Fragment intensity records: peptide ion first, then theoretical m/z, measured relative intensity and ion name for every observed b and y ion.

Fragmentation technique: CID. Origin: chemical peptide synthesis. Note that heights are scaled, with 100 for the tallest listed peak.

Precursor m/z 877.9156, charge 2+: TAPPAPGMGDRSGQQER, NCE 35
	432.220 : 2 <y3>
	438.235 : 2 <b5>
	516.745 : 3 <y9^2>
	535.287 : 1 <b6>
	560.279 : 1 <y4>
	569.769 : 1 <b12^2>
	582.265 : 3 <y10^2>
	617.300 : 7 <y5>
	659.302 : 18 <y12^2>
	694.820 : 4 <y13^2>
	704.332 : 24 <y6>
	723.349 : 50 <b8>
	726.338 : 1 <b15^2>
	743.347 : 4 <y14^2>
	780.371 : 2 <b9>
	791.873 : 100 <y15^2>
	827.392 : 7 <y16^2>
	860.433 : 92 <y7>
	895.398 : 3 <b10>
	1051.499 : 5 <b11>
	1195.552 : 2 <b13>
	1317.596 : 2 <y12>
	1451.670 : 1 <b15>
	1485.686 : 2 <y14>
	1580.712 : 14 <b16>
	1582.739 : 1 <y15>

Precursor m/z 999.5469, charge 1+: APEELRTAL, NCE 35
	427.182 : 5 <b4>
	460.288 : 12 <y4>
	540.266 : 7 <b5>
	573.372 : 100 <y5>
	696.367 : 34 <b6>
	702.414 : 62 <y6>
	797.415 : 9 <b7>
	831.457 : 31 <y7>
	868.452 : 21 <b8>
	928.510 : 8 <y8>

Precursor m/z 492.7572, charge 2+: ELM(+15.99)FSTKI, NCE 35
	243.134 : 4 <b2>
	260.197 : 18 <y2>
	298.176 : 1 <y5^2>
	361.245 : 31 <y3>
	371.694 : 100 <y6^2>
	390.169 : 4 <b3>
	427.210 : 34 <b7^2>
	428.236 : 7 <y7^2>
	448.277 : 45 <y4>
	537.238 : 2 <b4>
	595.345 : 45 <y5>
	624.270 : 2 <b5>
	725.317 : 4 <b6>
	742.380 : 14 <y6>
	853.412 : 21 <b7>

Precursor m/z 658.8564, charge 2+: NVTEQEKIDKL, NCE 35
	214.119 : 17 <b2>
	260.197 : 20 <y2>
	315.166 : 7 <b3>
	375.224 : 16 <y3>
	415.206 : 3 <b7^2>
	437.256 : 3 <y7^2>
	444.209 : 4 <b4>
	471.748 : 80 <b8^2>
	488.308 : 19 <y4>
	501.777 : 2 <y8^2>
	529.262 : 3 <b9^2>
	552.301 : 100 <y9^2>
	572.267 : 5 <b5>
	593.309 : 23 <b10^2>
	601.835 : 11 <y10^2>
	616.403 : 25 <y5>
	701.310 : 14 <b6>
	745.445 : 15 <y6>
	829.405 : 6 <b7>
	873.504 : 18 <y7>
	942.489 : 37 <b8>
	1002.547 : 23 <y8>
	1057.516 : 61 <b9>
	1103.594 : 76 <y9>
	1185.611 : 1 <b10>